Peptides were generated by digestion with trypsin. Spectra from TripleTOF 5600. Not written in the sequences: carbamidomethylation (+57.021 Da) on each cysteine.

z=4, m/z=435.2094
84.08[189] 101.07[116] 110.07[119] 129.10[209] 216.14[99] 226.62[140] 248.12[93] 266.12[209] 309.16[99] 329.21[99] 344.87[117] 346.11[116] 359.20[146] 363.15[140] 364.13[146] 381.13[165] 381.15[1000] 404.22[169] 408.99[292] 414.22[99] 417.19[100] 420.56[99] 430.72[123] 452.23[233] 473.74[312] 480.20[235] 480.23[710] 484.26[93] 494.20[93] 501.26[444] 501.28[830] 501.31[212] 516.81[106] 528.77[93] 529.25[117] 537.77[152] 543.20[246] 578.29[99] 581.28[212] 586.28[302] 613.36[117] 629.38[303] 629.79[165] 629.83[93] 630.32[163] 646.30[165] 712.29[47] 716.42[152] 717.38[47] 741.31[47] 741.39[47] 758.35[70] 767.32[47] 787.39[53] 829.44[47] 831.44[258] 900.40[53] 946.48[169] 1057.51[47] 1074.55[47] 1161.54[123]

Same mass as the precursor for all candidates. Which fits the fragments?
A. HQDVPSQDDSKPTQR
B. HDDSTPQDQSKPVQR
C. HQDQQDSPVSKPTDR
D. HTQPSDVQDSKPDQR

A, namely HQDVPSQDDSKPTQR. b and y ions matched: 12 for A, 0 for B, 2 for C and 0 for D.

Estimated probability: 99%
Ion assignments:
84.08	Imm-K-NH3
101.07	Imm-Q
216.14	int SK
248.12	b2-H2O
266.12	b2
363.15	b3-H2O
364.13	b3-NH3
381.15	b3
404.22	y3
430.72	precursor-H2O⁴⁺
452.23	a4
473.74	y8²⁺
480.23	b4
484.26	y4-NH3
501.28	y4
528.77	y9-H2O²⁺
529.25	y9-NH3²⁺
537.77	y9²⁺
581.28	y10²⁺
629.38	y5
629.79	y11²⁺
646.30	b6-H2O
716.42	y6
831.44	y7
946.48	y8
1057.51	y9-NH3
1074.55	y9
1161.54	y10